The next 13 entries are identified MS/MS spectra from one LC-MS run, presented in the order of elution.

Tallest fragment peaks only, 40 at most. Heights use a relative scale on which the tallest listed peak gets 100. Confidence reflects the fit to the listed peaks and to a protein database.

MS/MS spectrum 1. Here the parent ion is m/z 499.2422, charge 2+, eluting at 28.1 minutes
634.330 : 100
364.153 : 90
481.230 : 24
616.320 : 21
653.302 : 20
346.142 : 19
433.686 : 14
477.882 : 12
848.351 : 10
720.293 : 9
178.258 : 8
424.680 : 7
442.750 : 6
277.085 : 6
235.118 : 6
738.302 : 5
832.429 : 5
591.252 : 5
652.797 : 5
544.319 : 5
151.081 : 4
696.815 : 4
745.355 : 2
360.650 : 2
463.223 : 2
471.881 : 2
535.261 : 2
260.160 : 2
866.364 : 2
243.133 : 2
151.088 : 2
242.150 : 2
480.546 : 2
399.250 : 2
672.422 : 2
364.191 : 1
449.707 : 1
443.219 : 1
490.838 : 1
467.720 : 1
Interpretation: HPGAATVPTM(+15.99), strong, 90%
Modified residues: oxidation on M10; Intensity explained: 59%; Taxon: Homo sapiens
Peak annotations: 364.153 = y3, 463.223 = y4, 235.118 = b2, 535.261 = b6, 634.330 = b7, 832.429 = b9, 346.142 = y3-18, 745.355 = y8-18, 616.320 = b7-18

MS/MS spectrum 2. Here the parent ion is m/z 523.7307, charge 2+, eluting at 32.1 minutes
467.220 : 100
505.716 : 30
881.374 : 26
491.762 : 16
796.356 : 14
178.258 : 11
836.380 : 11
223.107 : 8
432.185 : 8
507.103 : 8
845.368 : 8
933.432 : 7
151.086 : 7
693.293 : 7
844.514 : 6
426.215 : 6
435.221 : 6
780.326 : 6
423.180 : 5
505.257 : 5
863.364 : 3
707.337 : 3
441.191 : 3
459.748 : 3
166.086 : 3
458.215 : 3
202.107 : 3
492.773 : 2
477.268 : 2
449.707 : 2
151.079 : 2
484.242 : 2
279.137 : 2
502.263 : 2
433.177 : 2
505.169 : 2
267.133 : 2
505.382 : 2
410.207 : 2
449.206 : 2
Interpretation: SYNRGDSTF, very strong, 99%
Modified residues: none; Intensity explained: 23%; Taxon: Homo sapiens
Peak annotations: 166.086 = y1, 267.133 = y2, 796.356 = y7, 693.293 = b6, 780.326 = b7, 881.374 = b8, 441.191 = b8^2+, 863.364 = b8-18, 432.185 = b8-18^2+, 223.107 = a2

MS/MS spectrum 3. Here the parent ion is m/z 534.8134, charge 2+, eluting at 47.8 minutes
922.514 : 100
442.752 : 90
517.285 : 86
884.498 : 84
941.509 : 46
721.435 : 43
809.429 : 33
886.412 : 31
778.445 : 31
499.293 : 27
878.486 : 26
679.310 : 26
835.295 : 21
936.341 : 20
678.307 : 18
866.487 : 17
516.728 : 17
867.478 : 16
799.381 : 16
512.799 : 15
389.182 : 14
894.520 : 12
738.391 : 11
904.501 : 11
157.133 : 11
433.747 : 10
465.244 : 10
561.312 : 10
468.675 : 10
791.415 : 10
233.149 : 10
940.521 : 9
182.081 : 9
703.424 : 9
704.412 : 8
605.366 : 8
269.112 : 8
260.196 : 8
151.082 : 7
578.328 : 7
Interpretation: ALYGRFTIK, very strong, 99%
Modified residues: none; Intensity explained: 52%
Peak annotations: 260.196 = y2, 721.435 = y6, 884.498 = y7, 442.752 = y7^2+, 499.293 = y8^2+, 561.312 = b5, 809.429 = b7, 922.514 = b8, 703.424 = y6-18, 704.412 = y6-17, 866.487 = y7-18, 867.478 = y7-17, 433.747 = y7-18^2+, 791.415 = b7-18, 904.501 = b8-18, 157.133 = a2, 894.520 = a8

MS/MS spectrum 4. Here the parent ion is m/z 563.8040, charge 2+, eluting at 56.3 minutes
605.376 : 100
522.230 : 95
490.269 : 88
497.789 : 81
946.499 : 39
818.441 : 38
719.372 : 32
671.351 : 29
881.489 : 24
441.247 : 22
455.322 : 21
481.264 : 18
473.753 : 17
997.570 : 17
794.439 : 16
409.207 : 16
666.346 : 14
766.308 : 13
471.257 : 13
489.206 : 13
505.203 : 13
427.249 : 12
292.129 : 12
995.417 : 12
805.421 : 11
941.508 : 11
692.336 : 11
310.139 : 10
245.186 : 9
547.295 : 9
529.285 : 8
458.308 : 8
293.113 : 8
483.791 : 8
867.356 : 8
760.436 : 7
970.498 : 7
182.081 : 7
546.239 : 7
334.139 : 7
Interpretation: RYSDGLLRF, very strong, 99%
Modified residues: none; Intensity explained: 29%; Taxon: Homo sapiens
Peak annotations: 605.376 = y5, 970.498 = y8, 522.230 = b4, 692.336 = b6, 805.421 = b7, 481.264 = b8^2+, 505.203 = b4-17
Looks chimeric with: DAFKSGIVQY [z=2] - 182.081 = y1, 310.139 = y2, 334.139 = b3, 409.207 = y3, 666.346 = y6, 719.372 = b7, 794.439 = y7, 818.441 = b8, 941.508 = y8, 946.499 = b9

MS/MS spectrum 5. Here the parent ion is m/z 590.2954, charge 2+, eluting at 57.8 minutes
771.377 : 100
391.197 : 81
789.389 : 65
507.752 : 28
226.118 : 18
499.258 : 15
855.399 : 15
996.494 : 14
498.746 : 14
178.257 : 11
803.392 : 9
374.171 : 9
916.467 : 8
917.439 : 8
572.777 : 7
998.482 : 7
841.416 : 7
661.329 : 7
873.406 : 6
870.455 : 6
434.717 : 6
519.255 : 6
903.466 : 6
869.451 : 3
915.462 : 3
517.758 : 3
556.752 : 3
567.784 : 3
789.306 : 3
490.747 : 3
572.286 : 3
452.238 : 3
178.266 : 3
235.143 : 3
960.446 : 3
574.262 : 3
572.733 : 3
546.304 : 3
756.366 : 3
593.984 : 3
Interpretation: EFLRDQPQF, very strong, 98%
Modified residues: none; Intensity explained: 72%; Taxon: Homo sapiens
Peak annotations: 391.197 = y3, 519.255 = y4, 903.466 = y7, 452.238 = y7^2+, 546.304 = b4, 661.329 = b5, 789.389 = b6, 507.752 = b8^2+, 374.171 = y3-17, 771.377 = b6-18, 434.717 = b7-18^2+, 996.494 = b8-18, 498.746 = b8-18^2+, 226.118 = internal-QP

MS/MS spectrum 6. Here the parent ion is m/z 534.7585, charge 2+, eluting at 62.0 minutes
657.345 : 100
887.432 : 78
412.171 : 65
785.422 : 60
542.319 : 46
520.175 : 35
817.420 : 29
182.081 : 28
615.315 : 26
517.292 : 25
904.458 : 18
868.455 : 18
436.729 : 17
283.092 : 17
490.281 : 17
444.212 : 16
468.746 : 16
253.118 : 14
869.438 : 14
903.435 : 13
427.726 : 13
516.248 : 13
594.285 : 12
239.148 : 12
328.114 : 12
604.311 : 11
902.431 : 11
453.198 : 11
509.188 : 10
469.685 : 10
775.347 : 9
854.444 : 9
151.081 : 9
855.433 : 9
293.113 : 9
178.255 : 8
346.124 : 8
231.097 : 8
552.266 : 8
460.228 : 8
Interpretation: SLIIDDTEY, strong, 90%
Modified residues: none; Intensity explained: 43%; Taxon: Homo sapiens
Peak annotations: 182.081 = y1, 412.171 = y3, 542.319 = b5, 657.345 = b6, 887.432 = b8, 293.113 = y2-18, 509.188 = y4-18, 231.097 = internal-TE, 328.114 = internal-DTE-18, 346.124 = internal-DTE

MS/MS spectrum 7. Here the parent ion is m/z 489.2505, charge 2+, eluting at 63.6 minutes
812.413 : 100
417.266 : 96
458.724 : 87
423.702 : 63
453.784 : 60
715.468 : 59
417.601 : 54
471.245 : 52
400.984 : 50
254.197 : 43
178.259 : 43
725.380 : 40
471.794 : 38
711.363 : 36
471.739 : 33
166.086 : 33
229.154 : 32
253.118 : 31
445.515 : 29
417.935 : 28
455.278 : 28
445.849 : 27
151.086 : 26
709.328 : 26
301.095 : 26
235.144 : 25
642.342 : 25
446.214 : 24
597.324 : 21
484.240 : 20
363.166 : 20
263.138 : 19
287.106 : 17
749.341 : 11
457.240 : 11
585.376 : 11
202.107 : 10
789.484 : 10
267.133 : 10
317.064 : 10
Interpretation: LPSGELNTF, strong, 95%
Modified residues: none; Intensity explained: 18%; Taxon: Homo sapiens
Peak annotations: 166.086 = y1, 267.133 = y2, 484.240 = b5, 597.324 = b6, 711.363 = b7, 812.413 = b8, 363.166 = y3-18, 749.341 = y7-18

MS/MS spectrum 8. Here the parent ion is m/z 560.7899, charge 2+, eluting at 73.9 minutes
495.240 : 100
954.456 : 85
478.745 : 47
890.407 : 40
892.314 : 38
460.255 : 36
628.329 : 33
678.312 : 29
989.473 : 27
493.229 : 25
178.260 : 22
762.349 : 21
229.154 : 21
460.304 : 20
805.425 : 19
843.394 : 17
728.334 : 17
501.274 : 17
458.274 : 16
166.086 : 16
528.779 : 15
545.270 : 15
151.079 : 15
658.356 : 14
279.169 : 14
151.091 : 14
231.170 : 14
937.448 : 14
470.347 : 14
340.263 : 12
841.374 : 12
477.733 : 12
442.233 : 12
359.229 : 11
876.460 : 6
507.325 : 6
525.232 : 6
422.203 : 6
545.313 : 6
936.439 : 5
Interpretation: FPM(+15.99)QELQVL, strong, 85%
Modified residues: oxidation on M3; Intensity explained: 13%; Taxon: Homo sapiens
Peak annotations: 231.170 = y2, 359.229 = y3, 762.349 = b6, 890.407 = b7, 989.473 = b8
Looks chimeric with: TTYPNTYIF [z=2] - 166.086 = y1, 279.169 = y2, 442.233 = y3, 678.312 = b6, 841.374 = b7, 954.456 = b8

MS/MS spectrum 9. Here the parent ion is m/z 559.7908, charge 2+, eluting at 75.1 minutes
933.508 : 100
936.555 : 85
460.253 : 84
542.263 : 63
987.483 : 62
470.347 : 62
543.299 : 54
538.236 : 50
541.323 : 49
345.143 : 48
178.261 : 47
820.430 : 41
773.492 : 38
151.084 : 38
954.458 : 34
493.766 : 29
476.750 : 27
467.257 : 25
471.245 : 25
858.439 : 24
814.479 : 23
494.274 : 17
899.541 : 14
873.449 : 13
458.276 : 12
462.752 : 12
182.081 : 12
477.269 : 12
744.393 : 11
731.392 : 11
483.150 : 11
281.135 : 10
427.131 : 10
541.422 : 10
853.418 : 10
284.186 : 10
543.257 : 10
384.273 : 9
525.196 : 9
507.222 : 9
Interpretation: (-17.03)-QYIDKLNEL, strong, 90%
Modified residues: cyclisation to pyroglutamate on the N-terminus; Intensity explained: 11%; Taxon: Homo sapiens
Peak annotations: 731.392 = y6, 744.393 = b6, 858.439 = b7, 987.483 = b8, 471.245 = y4-17
Looks chimeric with: AILSKFLYY [z=2] - 182.081 = y1, 345.143 = y2, 773.492 = b7, 820.430 = y6, 933.508 = y7, 936.555 = b8

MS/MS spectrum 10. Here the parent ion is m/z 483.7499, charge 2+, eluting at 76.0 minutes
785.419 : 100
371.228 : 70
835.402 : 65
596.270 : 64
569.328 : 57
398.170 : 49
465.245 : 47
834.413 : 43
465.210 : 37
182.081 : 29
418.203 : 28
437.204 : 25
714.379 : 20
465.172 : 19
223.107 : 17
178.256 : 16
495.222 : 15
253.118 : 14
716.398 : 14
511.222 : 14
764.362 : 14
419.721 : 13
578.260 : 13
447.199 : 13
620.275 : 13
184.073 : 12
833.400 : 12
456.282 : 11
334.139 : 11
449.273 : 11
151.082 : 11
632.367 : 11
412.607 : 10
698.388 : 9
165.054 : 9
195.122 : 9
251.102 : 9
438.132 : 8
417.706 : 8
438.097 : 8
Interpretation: SYFPTPAAL, very strong, 99%
Modified residues: none; Intensity explained: 41%
Peak annotations: 371.228 = y4, 569.328 = y6, 716.398 = y7, 251.102 = b2, 398.170 = b3, 495.222 = b4, 596.270 = b5, 764.362 = b7, 835.402 = b8, 698.388 = y7-18, 578.260 = b5-18, 223.107 = a2

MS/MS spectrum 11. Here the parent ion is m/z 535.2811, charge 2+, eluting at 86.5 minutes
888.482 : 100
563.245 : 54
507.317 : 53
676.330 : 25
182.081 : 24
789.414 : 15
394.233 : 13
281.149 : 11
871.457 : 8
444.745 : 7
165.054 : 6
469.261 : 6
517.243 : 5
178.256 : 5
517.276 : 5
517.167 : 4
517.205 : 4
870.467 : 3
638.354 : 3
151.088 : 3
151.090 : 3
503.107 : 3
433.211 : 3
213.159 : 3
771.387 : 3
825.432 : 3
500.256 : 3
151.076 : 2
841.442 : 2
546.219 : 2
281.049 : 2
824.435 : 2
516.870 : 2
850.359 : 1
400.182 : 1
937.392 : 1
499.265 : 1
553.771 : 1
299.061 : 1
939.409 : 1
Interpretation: DINGYILVY, very strong, 99%
Modified residues: none; Intensity explained: 80%; Taxon: Homo sapiens
Peak annotations: 182.081 = y1, 281.149 = y2, 394.233 = y3, 507.317 = y4, 841.442 = y7, 400.182 = b4, 563.245 = b5, 676.330 = b6, 789.414 = b7, 888.482 = b8, 546.219 = b5-17, 870.467 = b8-18, 871.457 = b8-17, 213.159 = internal-LV

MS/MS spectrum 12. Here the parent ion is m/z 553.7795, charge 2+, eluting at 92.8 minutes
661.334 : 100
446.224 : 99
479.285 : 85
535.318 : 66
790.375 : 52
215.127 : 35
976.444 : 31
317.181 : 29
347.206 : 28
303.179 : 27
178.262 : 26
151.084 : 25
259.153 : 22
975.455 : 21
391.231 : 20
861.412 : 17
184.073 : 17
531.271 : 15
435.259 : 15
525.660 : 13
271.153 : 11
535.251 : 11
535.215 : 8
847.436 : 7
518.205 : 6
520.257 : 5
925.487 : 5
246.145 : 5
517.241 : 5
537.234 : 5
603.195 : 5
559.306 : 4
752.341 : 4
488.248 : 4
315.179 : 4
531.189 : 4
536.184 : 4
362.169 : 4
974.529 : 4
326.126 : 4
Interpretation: VFDWIEANL, very strong, 99%
Modified residues: none; Intensity explained: 39%; Taxon: Homo sapiens
Peak annotations: 246.145 = y2, 317.181 = y3, 446.224 = y4, 559.306 = y5, 362.169 = b3, 661.334 = b5, 790.375 = b6, 861.412 = b7, 975.455 = b8

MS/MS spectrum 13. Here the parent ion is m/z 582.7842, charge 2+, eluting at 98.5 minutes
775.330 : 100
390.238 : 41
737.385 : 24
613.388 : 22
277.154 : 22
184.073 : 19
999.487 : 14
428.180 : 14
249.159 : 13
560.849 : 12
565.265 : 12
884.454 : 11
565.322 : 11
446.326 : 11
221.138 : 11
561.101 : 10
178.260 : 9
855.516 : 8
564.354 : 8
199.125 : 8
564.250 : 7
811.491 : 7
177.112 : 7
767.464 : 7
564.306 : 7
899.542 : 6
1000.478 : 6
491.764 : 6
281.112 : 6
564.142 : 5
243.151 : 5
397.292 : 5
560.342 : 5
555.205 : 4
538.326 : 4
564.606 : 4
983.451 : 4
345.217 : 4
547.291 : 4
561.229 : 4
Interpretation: IYIPSYFDF, very strong, 99%
Modified residues: none; Intensity explained: 50%; Taxon: Homo sapiens
Peak annotations: 281.112 = y2, 428.180 = y3, 775.330 = y6, 277.154 = b2, 390.238 = b3, 737.385 = b6, 884.454 = b7, 999.487 = b8, 249.159 = a2

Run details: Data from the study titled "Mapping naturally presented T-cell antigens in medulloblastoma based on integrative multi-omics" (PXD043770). Sample organism: Homo sapiens. Conditions of this sample: material: brain tumor tissue; clinical group: medulloblastoma; extract: HLA class I immunoprecipitation (W6/32). Sample preparation did not include digestion with a protease. These are CID spectra acquired on Orbitrap Fusion Lumos.